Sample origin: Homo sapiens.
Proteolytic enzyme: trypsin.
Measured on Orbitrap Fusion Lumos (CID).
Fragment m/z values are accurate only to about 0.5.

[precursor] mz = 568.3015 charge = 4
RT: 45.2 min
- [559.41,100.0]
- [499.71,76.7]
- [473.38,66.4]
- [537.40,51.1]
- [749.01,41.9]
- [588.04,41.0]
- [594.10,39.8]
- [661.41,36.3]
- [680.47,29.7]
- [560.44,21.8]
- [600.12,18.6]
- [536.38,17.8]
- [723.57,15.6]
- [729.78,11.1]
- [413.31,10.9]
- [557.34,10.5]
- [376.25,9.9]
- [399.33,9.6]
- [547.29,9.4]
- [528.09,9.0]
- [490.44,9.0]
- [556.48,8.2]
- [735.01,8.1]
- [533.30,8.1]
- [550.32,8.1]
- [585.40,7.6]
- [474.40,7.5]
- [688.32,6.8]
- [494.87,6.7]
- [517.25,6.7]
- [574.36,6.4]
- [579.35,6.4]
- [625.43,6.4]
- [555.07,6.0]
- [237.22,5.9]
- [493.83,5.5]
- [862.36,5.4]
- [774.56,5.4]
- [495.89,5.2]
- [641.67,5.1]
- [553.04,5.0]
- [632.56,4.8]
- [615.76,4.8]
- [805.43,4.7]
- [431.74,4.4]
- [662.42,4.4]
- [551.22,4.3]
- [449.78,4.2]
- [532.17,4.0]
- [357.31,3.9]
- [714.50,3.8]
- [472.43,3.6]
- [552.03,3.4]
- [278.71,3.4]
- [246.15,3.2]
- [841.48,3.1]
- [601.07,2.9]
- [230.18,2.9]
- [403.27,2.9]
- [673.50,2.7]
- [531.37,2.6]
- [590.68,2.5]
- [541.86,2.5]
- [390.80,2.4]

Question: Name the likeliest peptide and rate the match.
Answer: [TMT6plex]-ASENGHYELEHLSTPK[TMT6plex] (0.99)

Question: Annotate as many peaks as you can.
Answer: 559.41 -> b(8)^2, 499.71 -> b(11)^3, 473.38 -> y(2), 537.40 -> b(12)^3, 749.01 -> b(11)^2, 661.41 -> y(4), 680.47 -> b(10)^2, 600.12 -> b(14)^3, 723.57 -> y(10)^2, 413.31 -> b(6)^2, 557.34 -> y(3)-NH3, 376.25 -> y(1), 556.48 -> y(3)-H2O, 550.32 -> b(8)-H2O^2, 474.40 -> y(2) isotope, 688.32 -> b(5), 517.25 -> b(3), 574.36 -> y(3), 774.56 -> y(5), 615.76 -> b(9)^2, 805.43 -> b(12)^2, 662.42 -> y(4) isotope

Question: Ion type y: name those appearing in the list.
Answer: y1, y2, y3, y4, y5 and y10.

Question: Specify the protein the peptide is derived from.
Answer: Snurportin-1 (SNUPN, O95149), residues 328 to 343.